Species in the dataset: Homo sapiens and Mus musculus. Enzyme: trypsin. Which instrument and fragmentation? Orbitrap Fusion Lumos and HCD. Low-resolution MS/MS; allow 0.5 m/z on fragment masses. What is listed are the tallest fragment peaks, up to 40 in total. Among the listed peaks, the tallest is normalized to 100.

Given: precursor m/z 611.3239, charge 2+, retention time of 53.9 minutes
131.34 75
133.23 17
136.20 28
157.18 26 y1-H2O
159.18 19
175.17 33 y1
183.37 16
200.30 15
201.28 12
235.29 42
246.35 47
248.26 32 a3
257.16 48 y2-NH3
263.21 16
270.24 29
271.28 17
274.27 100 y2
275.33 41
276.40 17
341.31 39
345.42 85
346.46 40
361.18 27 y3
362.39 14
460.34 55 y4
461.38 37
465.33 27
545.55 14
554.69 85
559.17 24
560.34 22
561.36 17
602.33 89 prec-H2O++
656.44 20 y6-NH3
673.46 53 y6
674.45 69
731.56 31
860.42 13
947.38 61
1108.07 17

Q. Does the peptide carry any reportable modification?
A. Yep: oxidation on M3.

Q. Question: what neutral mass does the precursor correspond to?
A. Applying (m/z − 1.00728) × 2 yields 1220.633 Da.

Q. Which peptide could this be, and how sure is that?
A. GAM(+15.99)SVSGRVSVR (confidence 0.99)

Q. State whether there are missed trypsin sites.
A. 1: after R8.

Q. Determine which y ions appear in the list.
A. y1, y2, y3, y4 and y6.

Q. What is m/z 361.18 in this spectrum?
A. The ion y3 accounts for m/z 361.18: the last 3 residues (SVR), charge 1+.

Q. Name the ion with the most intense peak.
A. m/z 274.27: y2, the last 2 residues (VR), charge 1+.